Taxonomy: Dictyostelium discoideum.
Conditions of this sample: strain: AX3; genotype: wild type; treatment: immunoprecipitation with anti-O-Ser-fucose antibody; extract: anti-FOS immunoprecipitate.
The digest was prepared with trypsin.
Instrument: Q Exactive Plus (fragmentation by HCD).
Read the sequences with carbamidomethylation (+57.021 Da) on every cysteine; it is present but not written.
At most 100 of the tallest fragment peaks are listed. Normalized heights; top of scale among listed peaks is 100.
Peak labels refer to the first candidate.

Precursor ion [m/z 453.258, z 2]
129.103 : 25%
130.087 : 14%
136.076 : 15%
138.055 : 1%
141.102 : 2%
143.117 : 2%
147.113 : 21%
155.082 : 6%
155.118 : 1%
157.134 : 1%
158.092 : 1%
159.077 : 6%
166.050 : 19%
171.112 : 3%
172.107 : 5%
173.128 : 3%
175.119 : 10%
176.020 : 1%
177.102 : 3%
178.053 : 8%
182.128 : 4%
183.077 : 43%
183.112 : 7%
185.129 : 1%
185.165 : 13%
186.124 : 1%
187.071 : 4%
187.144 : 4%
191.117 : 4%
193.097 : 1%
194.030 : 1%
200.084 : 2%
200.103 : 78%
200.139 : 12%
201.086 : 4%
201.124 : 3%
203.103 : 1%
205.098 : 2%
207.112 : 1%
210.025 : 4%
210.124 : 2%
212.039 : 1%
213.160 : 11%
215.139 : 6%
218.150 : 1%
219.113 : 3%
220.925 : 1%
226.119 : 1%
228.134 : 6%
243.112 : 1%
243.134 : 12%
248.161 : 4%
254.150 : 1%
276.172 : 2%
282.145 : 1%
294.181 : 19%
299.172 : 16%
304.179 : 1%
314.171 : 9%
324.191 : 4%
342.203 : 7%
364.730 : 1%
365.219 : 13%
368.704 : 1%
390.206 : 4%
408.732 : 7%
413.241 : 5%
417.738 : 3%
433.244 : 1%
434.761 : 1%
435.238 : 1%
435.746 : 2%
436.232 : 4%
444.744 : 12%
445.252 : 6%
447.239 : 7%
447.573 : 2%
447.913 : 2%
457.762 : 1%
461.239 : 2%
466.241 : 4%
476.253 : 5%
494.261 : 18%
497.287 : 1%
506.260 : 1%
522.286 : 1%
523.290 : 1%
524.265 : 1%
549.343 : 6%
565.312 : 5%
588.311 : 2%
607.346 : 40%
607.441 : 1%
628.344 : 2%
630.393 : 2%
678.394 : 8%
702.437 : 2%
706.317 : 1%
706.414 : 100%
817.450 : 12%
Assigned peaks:
* 147.113 = y1 +K
* 294.181 = y2 +F
* 365.219 = y3 +A
* 494.261 = y4 +E
* 607.346 = y5 +I
* 304.179 = y5 2+
* 706.414 = y6 +V
* 417.738 = y7 2+ +Q
* 200.103 = b2 +AQ
* 299.172 = b3 +V
* 129.103 = y1-H2O
* 130.087 = y1-NH3
* 276.172 = y2-H2O
* 476.253 = y4-H2O
* 817.450 = y7-NH3
* 408.732 = y7-H2O 2+
* 183.077 = b2-NH3
* 282.145 = b3-NH3
* 523.290 = b5-H2O
* 172.107 = a2
* 444.744 = prec-NH3 2+
* 185.165 = VI-CO internal
* 191.117 = AF-CO internal
* 200.139 = QV-CO internal
* 201.086 = EA internal
* 213.160 = VI internal
* 215.139 = IE-CO internal
* 219.113 = AF internal
* 228.134 = QV internal
* 243.134 = IE internal
* 314.171 = IEA internal
* 324.191 = VIE-H2O internal
* 342.203 = VIE internal
* 413.241 = VIEA internal
* 461.239 = IEAF internal
Peptide: AQVIEAFK (99%)
PTMs: none
Molecular formula: C42H68N10O12
Calculated monoisotopic mass: 904.5018 Da
Explained intensity: 72%
Bonds covered: 7 of 7
Taxon: Dictyostelium discoideum